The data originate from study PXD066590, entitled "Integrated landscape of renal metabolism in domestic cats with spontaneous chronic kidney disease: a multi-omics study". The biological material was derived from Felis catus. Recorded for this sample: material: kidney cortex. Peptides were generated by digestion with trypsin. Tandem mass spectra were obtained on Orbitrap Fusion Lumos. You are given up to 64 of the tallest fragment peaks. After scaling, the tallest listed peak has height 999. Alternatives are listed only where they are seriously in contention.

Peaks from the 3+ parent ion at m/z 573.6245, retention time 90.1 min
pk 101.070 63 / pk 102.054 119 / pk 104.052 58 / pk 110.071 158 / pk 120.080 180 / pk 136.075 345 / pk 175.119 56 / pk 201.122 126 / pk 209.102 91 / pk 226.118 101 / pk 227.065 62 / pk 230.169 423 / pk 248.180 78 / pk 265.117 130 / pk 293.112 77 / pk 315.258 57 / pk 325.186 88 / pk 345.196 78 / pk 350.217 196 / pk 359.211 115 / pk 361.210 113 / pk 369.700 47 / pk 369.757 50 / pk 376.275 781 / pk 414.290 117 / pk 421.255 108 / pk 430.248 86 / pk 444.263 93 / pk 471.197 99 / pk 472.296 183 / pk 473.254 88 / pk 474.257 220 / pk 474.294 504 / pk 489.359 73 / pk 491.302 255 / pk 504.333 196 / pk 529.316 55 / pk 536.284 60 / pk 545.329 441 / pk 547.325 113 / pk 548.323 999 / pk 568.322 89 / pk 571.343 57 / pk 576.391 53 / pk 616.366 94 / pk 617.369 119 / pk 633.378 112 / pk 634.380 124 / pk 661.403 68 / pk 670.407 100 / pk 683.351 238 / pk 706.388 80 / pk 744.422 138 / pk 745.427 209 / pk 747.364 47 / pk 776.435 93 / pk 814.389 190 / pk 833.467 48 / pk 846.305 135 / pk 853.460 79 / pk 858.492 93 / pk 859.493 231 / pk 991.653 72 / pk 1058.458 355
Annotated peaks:
- y1, 376.275
- y2, 491.302
- y3, 548.323
- y4, 661.403
- y5, 776.435
- b3, 350.217
- b4, 421.255
- b5, 568.322
- b6, 683.351
- b7, 814.389
- b9, 1058.458
- internal HAFD, 471.197
- E immonium, 102.054
- M immonium, 104.052
- H immonium, 110.071
- F immonium, 120.080
- cleaved tag, 230.169
Ranked matches:
* IVHAFDMEDLGDK[TMT6plex]: 99%
Modified residues: a TMT 6/10/11-plex tag on K13 | Elemental formula: C73[13C]4H120N17[15N]O24S | Calculated mass: 1717.8548 Da | Matched intensity: 44% | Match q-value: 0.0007 | Protein match: CDGSH iron-sulfur domain-containing protein 2 (CISD1, A0ABI7Z8T9) | Residues: 152-164 | Residues the ladder does not order: I1-H3